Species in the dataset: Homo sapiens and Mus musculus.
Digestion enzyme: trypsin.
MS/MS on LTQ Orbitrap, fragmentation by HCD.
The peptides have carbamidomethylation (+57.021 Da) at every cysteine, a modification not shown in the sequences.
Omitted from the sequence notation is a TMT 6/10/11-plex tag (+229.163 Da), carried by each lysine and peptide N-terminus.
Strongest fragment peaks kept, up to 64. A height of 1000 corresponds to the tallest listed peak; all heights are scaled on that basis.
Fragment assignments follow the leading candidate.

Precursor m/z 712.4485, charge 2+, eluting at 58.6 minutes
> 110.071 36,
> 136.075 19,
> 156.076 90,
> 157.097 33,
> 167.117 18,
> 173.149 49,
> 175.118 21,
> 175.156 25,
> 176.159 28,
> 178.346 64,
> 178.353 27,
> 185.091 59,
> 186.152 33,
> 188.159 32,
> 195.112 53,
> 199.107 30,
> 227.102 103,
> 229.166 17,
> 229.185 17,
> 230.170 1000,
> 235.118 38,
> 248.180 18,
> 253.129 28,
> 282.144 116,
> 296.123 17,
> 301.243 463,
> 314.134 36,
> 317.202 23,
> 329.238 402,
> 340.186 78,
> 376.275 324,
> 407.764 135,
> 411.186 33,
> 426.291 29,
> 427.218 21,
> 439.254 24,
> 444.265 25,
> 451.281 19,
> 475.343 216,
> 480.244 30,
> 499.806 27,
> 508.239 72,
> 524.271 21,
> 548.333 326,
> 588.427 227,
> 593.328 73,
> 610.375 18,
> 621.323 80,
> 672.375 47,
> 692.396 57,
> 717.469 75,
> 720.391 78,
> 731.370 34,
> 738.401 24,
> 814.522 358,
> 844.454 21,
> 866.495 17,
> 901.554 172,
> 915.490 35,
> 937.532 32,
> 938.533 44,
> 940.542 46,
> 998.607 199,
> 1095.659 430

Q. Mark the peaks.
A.
* 157.097 = internal PS-CO
* 167.117 = internal PP-CO
* 185.091 = internal PS
* 195.112 = internal PP
* 199.107 = internal PE-CO
* 227.102 = internal PE
* 230.170 = tag ion
* 282.144 = internal PPS
* 296.123 = internal SPE-H2O
* 301.243 = a1
* 314.134 = internal SPE
* 329.238 = b1
* 340.186 = internal PEL
* 376.275 = y1
* 407.764 = y5++
* 411.186 = internal PSPE
* 426.291 = b2
* 427.218 = internal SPEL
* 439.254 = internal PELV
* 451.281 = y6++
* 475.343 = y2
* 499.806 = y7++
* 508.239 = internal PPSPE
* 524.271 = internal PSPEL
* 548.333 = y8++
* 588.427 = y3
* 610.375 = b4
* 621.323 = internal PPSPEL
* 717.469 = y4
* 814.522 = y5
* 901.554 = y6
* 998.607 = y7
* 1095.659 = y8

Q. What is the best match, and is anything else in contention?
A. VPPSPELVK (secure, 99%)

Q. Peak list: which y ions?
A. y1, y2, y3, y4, y5, y6, y7 and y8.

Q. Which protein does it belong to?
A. Symplekin (SYMPK, Q92797, Homo sapiens), residues 867 to 875 (not unique: other genes encoding it, 1).

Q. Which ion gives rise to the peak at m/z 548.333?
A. The peak at m/z 548.333 is y8++: the last 8 residues (PPSPELVK), charge 2+.

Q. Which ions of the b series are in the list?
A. b1, b2 and b4.